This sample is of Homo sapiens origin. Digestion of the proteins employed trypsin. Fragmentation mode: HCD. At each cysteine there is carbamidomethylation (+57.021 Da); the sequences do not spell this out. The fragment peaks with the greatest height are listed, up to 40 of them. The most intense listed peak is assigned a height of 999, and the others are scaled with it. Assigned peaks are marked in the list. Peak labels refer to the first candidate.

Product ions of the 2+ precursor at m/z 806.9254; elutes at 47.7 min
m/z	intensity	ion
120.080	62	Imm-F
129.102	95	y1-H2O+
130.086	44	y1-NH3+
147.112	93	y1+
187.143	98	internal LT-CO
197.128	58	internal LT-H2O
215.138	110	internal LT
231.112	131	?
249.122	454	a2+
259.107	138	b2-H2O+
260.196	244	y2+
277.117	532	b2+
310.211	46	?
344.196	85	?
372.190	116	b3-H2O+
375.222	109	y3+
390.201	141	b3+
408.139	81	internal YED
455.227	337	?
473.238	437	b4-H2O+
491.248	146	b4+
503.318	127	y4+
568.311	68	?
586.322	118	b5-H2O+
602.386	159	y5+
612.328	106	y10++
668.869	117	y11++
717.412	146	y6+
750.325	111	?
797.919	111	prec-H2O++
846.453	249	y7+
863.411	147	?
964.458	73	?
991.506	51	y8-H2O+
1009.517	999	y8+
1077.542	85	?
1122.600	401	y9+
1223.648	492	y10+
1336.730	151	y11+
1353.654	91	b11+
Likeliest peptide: EFLTIYEDVKDLK, very high, 99%
Calculated mass: 1611.8396 Da
Error: -2.1 ppm
Observed mass: 1611.836 Da
Order not fixed by the main ion series: E1-F2